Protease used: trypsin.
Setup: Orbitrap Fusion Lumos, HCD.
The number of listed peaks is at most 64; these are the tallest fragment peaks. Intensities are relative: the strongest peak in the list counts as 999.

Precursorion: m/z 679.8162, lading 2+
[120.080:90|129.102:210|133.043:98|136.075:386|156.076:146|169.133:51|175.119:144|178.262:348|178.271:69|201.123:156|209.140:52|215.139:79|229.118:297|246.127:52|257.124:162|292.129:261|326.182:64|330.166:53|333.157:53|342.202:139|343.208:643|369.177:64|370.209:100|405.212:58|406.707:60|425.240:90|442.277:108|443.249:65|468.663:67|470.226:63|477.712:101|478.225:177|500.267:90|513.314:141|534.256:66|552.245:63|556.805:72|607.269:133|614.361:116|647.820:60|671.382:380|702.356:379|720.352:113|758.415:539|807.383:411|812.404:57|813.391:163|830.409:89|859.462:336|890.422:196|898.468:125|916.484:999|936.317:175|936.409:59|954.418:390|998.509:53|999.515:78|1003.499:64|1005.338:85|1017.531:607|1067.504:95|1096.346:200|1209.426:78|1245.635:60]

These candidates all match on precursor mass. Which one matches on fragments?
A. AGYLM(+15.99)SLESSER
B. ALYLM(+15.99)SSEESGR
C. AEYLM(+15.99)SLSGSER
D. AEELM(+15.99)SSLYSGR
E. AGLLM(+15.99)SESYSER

Answer: A

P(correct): 99%
What each peak is:
y1 +R: 175.119
y4 +SSE: 478.225
y5 +E: 607.269
y6 +L: 720.352
y7 +S: 807.383
y8 +M(+15.99): 954.418
y8(2+): 477.712
y9 +L: 1067.504
y9(2+): 534.256
b3 +AGY: 292.129
b4 +L: 405.212
b5 +M(+15.99): 552.245
y8-CH4SO: 890.422
y8-H2O: 936.409
y9-CH4SO: 1003.499
prec-CH4SO(2+): 647.820
int(SLE): 330.166
immonium Y: 136.075
Likely co-fragmented peptide: LDLTGTSGTAVPAR [z=2] - b2 229.118, b3 342.202, y3 343.208, y4 442.277, b4 443.249, y5 513.314, y6 614.361, y7 671.382, y8 758.415, y9 859.462, y10 916.484, y11 1017.531, y13 1245.635